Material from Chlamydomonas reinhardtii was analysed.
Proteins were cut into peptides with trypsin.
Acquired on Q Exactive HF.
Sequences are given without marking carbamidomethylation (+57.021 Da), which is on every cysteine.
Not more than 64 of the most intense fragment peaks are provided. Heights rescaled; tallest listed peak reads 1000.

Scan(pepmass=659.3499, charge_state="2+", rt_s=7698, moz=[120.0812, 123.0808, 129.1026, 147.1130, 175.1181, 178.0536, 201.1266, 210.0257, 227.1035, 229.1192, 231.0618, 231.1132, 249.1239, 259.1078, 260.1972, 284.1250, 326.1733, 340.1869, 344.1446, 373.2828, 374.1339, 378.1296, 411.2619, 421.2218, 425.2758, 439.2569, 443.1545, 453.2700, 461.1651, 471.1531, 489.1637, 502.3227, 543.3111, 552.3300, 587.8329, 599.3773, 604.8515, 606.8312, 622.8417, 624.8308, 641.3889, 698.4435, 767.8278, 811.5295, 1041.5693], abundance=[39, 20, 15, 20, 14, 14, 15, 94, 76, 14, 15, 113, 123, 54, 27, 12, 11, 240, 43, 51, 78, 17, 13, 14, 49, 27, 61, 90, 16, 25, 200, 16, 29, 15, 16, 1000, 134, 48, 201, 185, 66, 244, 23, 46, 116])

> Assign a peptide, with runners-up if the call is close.
EFDDLVPELLK (confidence 99%)

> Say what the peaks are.
| m/z | ion |
|---|---|
| 120.08 | immonium F |
| 129.10 | y1-H2O |
| 147.11 | y1 |
| 227.10 | int. PE |
| 229.12 | int. DL |
| 231.06 | int. DD |
| 249.12 | a2 |
| 259.11 | b2-H2O |
| 260.20 | y2 |
| 326.17 | int. VPE |
| 340.19 | int. PEL |
| 344.14 | int. DDL |
| 373.28 | y3 |
| 374.13 | b3-H2O |
| 378.13 | int. FDD |
| 439.26 | int. LVPE |
| 453.27 | int. PELL |
| 489.16 | b4-H2O |
| 502.32 | y4 |
| 599.38 | y5 |
| 698.44 | y6 |
| 811.53 | y7 |

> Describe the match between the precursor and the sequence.
Calculation gives m/z 659.3505, hence an error of -0.9 ppm.